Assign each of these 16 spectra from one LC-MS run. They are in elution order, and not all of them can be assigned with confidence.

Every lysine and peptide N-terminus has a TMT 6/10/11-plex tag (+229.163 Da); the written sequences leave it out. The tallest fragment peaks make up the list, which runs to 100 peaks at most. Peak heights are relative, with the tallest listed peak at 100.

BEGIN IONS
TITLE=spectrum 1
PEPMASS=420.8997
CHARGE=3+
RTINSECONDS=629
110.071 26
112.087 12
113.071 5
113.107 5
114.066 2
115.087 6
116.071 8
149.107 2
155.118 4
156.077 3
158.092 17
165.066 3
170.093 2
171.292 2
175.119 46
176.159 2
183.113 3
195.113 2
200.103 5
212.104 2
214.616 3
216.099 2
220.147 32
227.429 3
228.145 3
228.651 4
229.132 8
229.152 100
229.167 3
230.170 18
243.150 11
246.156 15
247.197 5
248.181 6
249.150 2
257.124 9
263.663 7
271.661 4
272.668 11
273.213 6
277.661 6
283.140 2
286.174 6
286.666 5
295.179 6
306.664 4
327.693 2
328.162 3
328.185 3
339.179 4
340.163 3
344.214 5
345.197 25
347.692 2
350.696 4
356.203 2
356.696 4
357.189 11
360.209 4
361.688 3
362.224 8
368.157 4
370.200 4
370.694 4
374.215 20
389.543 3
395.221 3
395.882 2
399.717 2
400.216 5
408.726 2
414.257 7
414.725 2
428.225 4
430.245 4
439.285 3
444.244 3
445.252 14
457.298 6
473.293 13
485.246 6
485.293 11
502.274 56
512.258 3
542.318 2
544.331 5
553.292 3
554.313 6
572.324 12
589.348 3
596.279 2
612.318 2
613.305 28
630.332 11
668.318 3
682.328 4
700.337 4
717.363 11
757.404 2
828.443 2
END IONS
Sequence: unassigned

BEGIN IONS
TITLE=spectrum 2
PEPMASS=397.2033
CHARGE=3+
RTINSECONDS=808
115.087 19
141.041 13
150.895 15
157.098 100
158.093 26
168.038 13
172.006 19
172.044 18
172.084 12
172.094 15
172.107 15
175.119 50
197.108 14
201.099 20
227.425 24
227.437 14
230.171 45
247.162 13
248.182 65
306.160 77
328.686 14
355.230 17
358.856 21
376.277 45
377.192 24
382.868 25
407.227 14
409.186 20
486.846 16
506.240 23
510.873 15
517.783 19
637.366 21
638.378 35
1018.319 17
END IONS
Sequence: unidentified

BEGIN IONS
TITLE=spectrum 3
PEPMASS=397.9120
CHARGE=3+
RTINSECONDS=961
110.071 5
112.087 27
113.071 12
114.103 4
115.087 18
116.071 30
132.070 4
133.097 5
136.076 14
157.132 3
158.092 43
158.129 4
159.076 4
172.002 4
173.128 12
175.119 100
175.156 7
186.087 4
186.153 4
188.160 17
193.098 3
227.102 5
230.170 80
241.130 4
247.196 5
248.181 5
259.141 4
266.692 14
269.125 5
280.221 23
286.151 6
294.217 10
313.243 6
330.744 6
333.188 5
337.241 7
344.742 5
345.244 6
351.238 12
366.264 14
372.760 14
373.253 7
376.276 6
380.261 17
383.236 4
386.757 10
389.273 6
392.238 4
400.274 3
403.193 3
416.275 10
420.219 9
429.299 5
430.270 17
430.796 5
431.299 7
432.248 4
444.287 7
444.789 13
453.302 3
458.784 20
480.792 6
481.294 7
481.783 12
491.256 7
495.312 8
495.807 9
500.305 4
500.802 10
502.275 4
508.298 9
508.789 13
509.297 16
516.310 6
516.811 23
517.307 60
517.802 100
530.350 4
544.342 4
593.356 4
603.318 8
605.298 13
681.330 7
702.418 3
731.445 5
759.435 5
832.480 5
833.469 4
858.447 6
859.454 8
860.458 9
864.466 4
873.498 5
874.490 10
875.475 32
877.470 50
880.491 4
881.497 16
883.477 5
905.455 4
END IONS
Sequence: unassigned

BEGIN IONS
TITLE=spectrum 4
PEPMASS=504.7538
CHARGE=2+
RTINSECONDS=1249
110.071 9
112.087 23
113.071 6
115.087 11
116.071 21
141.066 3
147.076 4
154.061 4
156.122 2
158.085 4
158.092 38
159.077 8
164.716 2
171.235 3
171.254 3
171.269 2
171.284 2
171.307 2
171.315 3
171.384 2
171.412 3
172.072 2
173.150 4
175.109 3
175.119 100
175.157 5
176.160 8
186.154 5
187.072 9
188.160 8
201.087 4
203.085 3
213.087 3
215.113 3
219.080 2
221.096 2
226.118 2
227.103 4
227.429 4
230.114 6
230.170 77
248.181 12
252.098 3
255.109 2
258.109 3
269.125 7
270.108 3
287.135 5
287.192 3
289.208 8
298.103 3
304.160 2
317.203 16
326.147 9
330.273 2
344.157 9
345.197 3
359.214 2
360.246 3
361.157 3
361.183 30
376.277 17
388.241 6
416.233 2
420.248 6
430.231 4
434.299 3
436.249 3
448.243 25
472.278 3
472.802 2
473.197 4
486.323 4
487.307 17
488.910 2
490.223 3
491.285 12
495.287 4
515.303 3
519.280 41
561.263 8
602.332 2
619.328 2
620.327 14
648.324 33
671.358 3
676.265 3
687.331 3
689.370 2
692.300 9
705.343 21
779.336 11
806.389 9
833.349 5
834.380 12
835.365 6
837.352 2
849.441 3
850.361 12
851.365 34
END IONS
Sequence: SMAEGER (0.85)
Mass error: +2.1 ppm
Labelled peaks: immonium R-NH3 at 112.087, y1-NH3 at 158.092, internal-EG-CO at 159.077, y1 at 175.119, internal-EG at 187.072, internal-AE at 201.087, internal-MA at 203.085, whole tag at 230.170, internal-AEG at 258.109, y2-NH3 at 287.135, a1 at 289.208, y2 at 304.160, b1 at 317.203, y3-NH3 at 344.157, y3 at 361.183, a2 at 420.248, b2-H2O at 430.231, b2 at 448.243, y4-NH3 at 473.197, y4 at 490.223, a3 at 491.285, b3 at 519.280, y5 at 561.263, a4 at 620.327, b4 at 648.324, b5-H2O at 687.331, y6 at 692.300, b5 at 705.343, a6 at 806.389, b6 at 834.380

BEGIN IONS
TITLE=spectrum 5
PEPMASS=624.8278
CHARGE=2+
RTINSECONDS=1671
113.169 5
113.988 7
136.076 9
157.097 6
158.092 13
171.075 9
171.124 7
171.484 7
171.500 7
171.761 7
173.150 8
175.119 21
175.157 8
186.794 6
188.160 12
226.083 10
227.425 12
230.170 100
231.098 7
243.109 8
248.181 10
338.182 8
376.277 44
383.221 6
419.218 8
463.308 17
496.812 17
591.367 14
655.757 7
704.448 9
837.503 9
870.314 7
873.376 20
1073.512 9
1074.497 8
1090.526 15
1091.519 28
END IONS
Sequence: no reliable match

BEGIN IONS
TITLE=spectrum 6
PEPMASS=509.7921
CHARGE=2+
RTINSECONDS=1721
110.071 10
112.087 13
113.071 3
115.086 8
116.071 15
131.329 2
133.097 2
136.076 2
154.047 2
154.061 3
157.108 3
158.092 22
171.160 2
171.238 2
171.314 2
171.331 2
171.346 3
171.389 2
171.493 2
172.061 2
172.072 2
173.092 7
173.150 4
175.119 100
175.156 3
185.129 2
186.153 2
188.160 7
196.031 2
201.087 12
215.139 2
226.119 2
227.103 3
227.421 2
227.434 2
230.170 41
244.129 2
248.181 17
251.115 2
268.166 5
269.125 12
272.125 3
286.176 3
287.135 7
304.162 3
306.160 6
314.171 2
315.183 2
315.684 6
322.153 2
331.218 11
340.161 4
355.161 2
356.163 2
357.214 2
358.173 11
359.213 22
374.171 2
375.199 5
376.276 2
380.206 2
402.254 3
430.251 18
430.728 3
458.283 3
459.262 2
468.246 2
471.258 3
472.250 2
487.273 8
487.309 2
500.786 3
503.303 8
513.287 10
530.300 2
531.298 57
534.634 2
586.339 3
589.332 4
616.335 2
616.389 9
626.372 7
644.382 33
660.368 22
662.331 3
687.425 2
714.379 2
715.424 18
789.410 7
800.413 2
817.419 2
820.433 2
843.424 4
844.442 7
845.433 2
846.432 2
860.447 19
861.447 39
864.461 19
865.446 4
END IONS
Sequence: EATIAER (0.80)
Labelled peaks: immonium R-NH3 at 112.087, y1-H2O at 157.108, y1-NH3 at 158.092, internal-AT at 173.092, y1 at 175.119, internal-IA at 185.129, internal-AE at 201.087, internal-TI at 215.139, whole tag at 230.170, internal-ATI-H2O at 268.166, internal-ATI at 286.176, y2-NH3 at 287.135, y2 at 304.162, internal-IAE at 314.171, a1 at 331.218, internal-ATIA at 357.214, y3-NH3 at 358.173, b1 at 359.213, y3 at 375.199, a2 at 402.254, b2 at 430.251, y4-NH3 at 471.258, precursor-H2O(2+) at 500.786, a3 at 503.303, b3-H2O at 513.287, b3 at 531.298, y5 at 589.332, a4 at 616.389, b4-H2O at 626.372, b4 at 644.382, y6 at 660.368, a5 at 687.425, b5 at 715.424

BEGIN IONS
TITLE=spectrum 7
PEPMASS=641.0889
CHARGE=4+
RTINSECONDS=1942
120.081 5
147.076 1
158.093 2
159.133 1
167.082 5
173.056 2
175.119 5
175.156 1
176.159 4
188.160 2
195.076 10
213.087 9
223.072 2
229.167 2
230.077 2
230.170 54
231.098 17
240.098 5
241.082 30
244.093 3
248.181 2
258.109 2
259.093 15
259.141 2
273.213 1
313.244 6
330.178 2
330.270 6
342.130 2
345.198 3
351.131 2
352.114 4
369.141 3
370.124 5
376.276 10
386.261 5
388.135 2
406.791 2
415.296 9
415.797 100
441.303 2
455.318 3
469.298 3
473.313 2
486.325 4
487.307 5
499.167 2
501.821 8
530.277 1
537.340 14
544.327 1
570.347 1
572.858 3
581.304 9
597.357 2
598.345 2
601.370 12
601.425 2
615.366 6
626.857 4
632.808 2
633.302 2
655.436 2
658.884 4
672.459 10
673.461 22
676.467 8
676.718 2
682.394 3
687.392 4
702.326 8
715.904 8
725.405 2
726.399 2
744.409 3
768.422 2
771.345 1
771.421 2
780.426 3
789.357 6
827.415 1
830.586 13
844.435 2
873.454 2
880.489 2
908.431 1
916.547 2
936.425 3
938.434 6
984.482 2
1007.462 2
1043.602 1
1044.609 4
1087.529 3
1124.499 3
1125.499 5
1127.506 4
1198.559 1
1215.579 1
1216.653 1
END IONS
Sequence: none found

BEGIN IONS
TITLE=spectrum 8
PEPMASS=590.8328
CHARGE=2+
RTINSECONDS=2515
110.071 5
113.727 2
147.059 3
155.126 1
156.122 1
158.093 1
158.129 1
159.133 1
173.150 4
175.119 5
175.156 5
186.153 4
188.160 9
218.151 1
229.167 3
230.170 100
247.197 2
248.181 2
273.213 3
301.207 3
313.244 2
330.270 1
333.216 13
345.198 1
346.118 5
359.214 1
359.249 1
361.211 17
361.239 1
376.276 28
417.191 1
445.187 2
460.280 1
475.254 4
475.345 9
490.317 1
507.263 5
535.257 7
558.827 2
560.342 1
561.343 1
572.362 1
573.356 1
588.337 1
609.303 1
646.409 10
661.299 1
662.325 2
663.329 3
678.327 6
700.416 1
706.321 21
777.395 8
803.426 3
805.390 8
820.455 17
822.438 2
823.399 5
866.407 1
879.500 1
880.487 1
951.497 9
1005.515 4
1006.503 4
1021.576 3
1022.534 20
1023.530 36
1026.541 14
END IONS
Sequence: no confident match

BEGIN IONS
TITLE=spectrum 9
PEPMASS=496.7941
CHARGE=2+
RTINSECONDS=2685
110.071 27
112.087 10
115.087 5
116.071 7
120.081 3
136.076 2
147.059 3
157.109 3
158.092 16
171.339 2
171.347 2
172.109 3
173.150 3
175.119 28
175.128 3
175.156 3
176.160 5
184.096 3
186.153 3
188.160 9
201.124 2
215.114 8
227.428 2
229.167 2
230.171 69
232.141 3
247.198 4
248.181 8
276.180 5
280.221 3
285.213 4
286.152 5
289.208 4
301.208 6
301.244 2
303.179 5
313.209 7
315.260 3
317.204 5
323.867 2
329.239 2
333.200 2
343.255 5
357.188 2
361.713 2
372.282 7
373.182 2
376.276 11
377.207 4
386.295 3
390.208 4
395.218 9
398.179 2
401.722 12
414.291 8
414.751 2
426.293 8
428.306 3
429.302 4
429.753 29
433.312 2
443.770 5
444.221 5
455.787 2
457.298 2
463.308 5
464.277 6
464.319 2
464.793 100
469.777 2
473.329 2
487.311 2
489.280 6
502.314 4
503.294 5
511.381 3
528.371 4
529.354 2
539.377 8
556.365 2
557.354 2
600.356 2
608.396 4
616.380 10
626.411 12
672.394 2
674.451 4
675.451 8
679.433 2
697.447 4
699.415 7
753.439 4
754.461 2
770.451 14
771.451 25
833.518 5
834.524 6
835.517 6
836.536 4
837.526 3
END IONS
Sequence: M(ox)LLSAGR (0.90)
Mass error: +4.9 ppm
From protein: WD repeat-containing protein 43 (WDR43, Q15061)
Labelled peaks: immonium R-NH3 at 112.087, y1-H2O at 157.109, y1-NH3 at 158.092, y1 at 175.119, y2-NH3 at 215.114, whole tag at 230.171, y2 at 232.141, y3-NH3 at 286.152, y3 at 303.179, y4-NH3 at 373.182, b1 at 377.207, y4 at 390.208, b2-CH4SO at 426.293, precursor-CH4SO(2+) at 464.793, y5 at 503.294, b3-CH4SO at 539.377, y6 at 616.380, b4-CH4SO at 626.411, b4-H2O at 672.394, b5-CH4SO at 697.447

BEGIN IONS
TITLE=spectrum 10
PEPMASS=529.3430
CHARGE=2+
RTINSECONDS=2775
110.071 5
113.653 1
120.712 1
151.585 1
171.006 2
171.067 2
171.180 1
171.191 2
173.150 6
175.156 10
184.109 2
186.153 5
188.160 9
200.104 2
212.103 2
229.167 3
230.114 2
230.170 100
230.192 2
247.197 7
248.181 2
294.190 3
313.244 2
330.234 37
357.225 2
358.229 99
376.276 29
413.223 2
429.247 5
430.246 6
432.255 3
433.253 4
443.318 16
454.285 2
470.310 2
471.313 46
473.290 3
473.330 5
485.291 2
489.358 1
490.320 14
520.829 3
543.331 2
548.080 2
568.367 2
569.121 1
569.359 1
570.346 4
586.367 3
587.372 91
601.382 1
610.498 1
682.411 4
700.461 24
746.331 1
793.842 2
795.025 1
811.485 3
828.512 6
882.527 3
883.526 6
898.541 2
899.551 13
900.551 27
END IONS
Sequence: unknown

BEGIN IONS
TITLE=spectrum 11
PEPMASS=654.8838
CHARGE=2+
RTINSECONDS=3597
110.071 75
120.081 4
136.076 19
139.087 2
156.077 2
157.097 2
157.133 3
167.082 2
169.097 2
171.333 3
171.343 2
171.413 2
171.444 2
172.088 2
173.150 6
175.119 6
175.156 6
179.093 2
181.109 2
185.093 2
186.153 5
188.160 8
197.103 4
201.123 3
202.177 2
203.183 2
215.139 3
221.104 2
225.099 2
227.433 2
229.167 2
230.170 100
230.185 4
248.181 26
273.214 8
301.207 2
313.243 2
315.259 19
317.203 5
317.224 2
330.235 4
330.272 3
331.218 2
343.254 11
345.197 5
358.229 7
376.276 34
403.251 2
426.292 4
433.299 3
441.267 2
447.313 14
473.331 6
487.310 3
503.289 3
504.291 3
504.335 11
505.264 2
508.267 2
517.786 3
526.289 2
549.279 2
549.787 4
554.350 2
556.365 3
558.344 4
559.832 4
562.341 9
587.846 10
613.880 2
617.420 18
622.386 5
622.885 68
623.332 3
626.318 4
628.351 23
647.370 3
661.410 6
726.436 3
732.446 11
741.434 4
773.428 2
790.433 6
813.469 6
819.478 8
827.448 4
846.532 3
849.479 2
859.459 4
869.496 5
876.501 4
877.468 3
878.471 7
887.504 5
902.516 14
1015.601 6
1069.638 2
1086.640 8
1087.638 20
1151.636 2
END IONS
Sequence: LM(ox)SDLQK (0.90)
Mass error: +0.4 ppm
From protein: Pumilio homolog 3 (PUM3, Q15397)
Labelled peaks: whole tag at 230.170, a1 at 315.259, b1 at 343.254, y1 at 376.276, b2-CH4SO at 426.292, y2-NH3 at 487.310, y2 at 504.335, y3 at 617.420, precursor-CH4SO(2+) at 622.885, b4-CH4SO at 628.351, y4 at 732.446, b5-CH4SO at 741.434, y5 at 819.478, b6-CH4SO at 869.496, y6-CH4SO at 902.516

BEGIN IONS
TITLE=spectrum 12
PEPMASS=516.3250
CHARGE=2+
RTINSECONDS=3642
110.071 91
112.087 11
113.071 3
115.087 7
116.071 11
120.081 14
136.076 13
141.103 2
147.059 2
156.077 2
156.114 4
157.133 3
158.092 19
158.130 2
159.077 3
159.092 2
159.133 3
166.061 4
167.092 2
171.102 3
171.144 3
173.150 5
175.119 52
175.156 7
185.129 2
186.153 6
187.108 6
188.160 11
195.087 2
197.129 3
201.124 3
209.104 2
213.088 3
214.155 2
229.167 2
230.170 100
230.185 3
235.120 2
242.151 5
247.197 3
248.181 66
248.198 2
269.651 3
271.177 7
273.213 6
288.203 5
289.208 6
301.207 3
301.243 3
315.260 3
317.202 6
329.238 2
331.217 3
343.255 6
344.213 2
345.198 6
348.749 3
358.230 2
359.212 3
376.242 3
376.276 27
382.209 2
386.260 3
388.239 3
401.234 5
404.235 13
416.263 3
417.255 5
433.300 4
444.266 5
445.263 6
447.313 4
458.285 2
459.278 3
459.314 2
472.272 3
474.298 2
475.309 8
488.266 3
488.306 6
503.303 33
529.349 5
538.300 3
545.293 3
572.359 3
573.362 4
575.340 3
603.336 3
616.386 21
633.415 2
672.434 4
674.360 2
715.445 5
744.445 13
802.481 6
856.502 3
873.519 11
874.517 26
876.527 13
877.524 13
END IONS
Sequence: SSVLQLR (0.60)
Labelled peaks: immonium R-NH3 at 112.087, y1-NH3 at 158.092, y1 at 175.119, whole tag at 230.170, y2-NH3 at 271.177, y2 at 288.203, a1 at 289.208, b1 at 317.202, y6(2+) at 358.230, a2 at 376.242, b2 at 404.235, y3 at 416.263, a3 at 475.309, b3 at 503.303, y4 at 529.349, b4 at 616.386, y6 at 715.445, b5 at 744.445

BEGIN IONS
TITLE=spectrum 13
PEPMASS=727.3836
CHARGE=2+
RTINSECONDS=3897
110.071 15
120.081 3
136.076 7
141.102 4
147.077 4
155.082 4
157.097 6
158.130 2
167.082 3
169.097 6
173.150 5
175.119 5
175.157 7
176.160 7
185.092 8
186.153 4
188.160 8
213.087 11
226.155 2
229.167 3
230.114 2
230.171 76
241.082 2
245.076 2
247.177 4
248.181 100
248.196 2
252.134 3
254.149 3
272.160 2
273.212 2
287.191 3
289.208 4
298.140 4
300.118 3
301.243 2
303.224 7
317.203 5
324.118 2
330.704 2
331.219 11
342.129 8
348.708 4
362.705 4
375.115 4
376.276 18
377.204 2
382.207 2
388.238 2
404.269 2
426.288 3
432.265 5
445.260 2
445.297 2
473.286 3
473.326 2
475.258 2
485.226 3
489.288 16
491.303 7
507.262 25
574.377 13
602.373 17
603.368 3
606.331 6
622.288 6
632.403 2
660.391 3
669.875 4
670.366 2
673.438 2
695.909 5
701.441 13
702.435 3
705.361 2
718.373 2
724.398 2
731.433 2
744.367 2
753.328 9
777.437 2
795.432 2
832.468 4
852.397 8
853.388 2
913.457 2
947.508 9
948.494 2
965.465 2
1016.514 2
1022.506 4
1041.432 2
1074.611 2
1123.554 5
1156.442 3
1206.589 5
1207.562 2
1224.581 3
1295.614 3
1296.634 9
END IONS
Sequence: unknown

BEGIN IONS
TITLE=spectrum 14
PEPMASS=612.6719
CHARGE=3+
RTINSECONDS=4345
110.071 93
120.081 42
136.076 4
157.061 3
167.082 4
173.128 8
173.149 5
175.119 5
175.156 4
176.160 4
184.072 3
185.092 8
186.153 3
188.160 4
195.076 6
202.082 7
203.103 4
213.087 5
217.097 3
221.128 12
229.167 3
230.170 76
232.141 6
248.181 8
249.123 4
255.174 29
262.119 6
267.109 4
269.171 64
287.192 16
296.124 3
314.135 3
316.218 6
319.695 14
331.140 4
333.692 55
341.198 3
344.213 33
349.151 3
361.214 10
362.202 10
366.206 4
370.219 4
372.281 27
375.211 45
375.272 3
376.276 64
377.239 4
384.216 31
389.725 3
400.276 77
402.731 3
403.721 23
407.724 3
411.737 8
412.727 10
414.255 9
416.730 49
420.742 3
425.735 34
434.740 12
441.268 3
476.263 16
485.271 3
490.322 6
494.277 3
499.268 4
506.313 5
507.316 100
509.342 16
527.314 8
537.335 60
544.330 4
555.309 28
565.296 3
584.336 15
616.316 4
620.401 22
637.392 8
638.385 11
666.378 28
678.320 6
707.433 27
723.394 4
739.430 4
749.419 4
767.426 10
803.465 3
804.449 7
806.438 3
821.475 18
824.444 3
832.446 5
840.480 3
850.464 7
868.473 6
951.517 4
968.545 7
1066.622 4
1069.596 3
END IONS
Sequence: unknown

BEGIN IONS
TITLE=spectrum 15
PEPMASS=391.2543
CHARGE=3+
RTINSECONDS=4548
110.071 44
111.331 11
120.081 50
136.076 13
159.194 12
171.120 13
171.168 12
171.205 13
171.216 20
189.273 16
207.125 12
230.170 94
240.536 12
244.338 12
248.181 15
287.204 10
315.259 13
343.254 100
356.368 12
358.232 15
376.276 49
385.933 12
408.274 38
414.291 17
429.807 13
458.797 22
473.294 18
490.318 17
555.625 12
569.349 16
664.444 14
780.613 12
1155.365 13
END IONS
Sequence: none found

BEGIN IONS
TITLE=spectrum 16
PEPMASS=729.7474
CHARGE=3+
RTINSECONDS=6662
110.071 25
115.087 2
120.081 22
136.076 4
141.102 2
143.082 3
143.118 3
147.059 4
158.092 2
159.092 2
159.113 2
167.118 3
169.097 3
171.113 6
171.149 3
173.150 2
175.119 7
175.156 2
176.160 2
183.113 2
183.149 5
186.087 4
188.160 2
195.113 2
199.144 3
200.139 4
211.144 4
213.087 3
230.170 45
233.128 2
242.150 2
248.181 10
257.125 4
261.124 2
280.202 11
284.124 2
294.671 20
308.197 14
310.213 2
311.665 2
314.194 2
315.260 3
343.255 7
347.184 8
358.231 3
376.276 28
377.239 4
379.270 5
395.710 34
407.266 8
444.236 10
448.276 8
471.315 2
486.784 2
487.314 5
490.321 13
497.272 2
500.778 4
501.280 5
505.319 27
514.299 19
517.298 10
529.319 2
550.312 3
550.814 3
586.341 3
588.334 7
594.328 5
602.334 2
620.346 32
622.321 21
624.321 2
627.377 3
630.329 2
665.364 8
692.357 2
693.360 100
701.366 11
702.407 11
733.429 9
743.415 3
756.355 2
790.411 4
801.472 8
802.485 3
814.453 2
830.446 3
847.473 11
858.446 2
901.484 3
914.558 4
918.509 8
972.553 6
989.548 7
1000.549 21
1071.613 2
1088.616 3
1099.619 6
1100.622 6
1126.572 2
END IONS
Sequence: unassigned

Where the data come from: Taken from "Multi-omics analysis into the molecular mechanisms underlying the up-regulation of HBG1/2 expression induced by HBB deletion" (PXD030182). The biological source of the sample is Homo sapiens. FASP trypsin digestion, 6-plex TMT labelling, HPLC peptide fractionation, TiO2 phosphopeptide enrichment; nano-LC (EASY-nLC 1000) C18 gradient with formic acid/acetonitrile, Orbitrap Exploris 480, DDA top-15 HCD. Conditions of this sample: strain: HUDEP2; material: cells; mixed conditions: wild type and HBB knockout. Proteins were cut into peptides with trypsin. The technique used to fragment the peptides was HCD.